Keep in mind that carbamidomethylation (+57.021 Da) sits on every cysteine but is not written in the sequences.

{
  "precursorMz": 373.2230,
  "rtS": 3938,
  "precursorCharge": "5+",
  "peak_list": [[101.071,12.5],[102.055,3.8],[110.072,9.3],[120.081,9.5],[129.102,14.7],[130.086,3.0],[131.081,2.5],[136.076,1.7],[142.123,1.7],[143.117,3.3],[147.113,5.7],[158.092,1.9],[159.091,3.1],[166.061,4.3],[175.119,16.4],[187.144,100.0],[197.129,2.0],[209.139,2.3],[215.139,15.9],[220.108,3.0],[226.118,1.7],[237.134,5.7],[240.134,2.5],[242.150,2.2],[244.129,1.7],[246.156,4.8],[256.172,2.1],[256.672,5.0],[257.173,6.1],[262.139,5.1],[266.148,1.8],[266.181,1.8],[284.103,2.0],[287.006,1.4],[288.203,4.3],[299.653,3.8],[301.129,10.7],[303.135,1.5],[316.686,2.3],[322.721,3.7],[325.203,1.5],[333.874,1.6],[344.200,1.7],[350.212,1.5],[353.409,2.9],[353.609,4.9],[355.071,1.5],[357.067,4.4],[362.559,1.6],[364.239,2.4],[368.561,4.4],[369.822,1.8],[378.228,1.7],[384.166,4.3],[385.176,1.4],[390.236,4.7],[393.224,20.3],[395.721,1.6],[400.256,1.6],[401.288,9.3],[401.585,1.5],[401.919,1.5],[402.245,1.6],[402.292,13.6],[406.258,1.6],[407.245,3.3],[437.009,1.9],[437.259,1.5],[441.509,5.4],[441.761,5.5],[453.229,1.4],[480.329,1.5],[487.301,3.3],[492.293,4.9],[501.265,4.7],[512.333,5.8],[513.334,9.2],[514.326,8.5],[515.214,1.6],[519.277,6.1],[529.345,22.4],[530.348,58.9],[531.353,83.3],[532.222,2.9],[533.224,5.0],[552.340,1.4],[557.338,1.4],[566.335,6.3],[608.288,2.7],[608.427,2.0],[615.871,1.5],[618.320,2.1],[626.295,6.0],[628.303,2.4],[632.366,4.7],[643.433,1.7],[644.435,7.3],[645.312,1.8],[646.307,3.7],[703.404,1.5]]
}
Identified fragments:
* 147.113 = y1 +K
* 262.139 = y2 +D
* 390.236 = y3 +K
* 519.277 = y4 +E
* 632.366 = y5 +L
* 316.686 = y5^2
* 703.404 = y6 +A
* 395.721 = y7^2 +S
* 453.229 = y8^2 +D
* 353.409 = y15^5
* 237.134 = b2 +VH
* 350.212 = b3 +L
* 615.871 = b11^2
* 129.102 = y1-H2O
* 130.086 = y1-NH3
* 244.129 = y2-H2O
* 501.265 = y4-H2O
* 209.139 = a2
* 369.822 = p-NH3^5
* 102.055 = E immonium
* 110.072 = H immonium
* 353.609 = y15^5 isotope
Sequence: VHLRPLKLDSALEKDK, 90%
Modified residues: none
Molecular formula: C83H144N24O24
Calculated monoisotopic mass: 1861.0785 Da
Error: +0.0 ppm
Intensity explained: 14%
Bond coverage: 11 of 15
Taxon: Mus musculus
Residues the ladder does not order: R4-L8

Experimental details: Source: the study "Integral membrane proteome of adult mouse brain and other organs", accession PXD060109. The sample is from Mus musculus. Digested with trypsin.